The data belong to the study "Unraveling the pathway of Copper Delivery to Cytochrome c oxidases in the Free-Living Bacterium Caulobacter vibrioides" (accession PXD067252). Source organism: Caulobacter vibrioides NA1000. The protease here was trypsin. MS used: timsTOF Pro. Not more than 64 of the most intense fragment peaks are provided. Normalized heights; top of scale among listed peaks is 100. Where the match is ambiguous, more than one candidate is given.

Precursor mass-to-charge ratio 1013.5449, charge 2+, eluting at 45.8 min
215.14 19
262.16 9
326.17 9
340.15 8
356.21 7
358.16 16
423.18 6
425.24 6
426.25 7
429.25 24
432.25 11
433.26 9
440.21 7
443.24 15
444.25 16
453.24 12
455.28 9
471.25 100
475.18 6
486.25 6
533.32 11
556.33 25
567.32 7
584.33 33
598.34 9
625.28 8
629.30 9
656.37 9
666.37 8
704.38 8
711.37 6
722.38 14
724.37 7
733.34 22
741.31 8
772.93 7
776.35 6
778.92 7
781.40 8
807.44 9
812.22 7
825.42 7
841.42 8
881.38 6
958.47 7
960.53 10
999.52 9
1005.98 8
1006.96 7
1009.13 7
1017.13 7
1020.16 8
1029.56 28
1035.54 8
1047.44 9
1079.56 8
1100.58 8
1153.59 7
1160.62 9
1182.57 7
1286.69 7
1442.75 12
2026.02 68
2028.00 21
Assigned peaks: 262.16: y2, 733.34: y7, 1442.75: y14, 358.16: b3, 471.25: b4, 584.33: b5, 340.15: b3-H2O, 453.24: b4-H2O, 215.14: a2, 556.33: a5, 455.28: int(IDLL)
Best candidate: EIDLLPVSEALLDADGISR, high
Modifications: none
Matched intensity: 33%
Bond coverage: 5 of 18
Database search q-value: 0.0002
Protein match: Transcription-repair-coupling factor (mfd, A0A0H3C9F5)
Protein positions: 211-229
Taxon: Caulobacter vibrioides
Measured neutral mass: 2025.075 Da
Stretches of unproven order: E1-D3, P6-L12, D13-I17, S18-R19